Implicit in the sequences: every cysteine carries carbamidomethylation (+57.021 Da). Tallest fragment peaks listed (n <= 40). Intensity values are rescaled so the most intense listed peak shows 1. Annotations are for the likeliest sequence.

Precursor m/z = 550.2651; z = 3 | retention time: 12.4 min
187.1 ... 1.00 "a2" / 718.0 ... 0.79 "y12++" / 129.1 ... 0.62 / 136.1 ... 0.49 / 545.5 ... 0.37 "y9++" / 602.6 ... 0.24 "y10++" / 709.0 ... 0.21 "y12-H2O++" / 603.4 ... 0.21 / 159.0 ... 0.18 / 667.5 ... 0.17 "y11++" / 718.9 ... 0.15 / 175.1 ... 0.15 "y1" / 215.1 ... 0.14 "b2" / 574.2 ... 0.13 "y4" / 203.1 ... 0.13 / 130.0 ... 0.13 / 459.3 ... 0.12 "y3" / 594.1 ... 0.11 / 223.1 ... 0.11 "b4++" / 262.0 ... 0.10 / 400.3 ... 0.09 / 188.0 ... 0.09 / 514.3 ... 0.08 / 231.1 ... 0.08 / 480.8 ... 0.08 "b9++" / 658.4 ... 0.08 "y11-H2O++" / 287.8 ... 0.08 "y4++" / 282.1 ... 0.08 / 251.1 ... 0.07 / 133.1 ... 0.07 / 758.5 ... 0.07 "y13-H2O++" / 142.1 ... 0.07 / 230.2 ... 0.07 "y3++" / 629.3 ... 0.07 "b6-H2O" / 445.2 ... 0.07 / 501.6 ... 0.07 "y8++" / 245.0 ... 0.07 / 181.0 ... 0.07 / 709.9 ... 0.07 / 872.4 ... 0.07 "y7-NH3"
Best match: DVTEDSIAEDDKRR
Est. probability: 0.99
Runners-up: none close
Mods: none | Molecular formula: C65H109N21O29 | Calculated mass: 1647.7700 Da | Precursor error: +2.1 ppm | Explained intensity: 57% | Cleavages seen: 9 of 13 | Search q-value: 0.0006 | Precursor neutral mass: 1647.773 Da | Residues whose order the peaks leave open: D1-V2, I7-E9, K12-R13

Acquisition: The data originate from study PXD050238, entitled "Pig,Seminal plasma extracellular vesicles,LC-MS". Biological source: Sus scrofa domesticus. The sample: strain: Yorkshire; material: seminal plasma extracellular vesicles; extract: ultracentrifugation-isolated vesicles, urea lysis, FASP trypsin digest. Protease: trypsin. Spectra from Orbitrap Fusion, fragmentation method HCD. Fragment masses are of low resolution, good to about 0.5 m/z.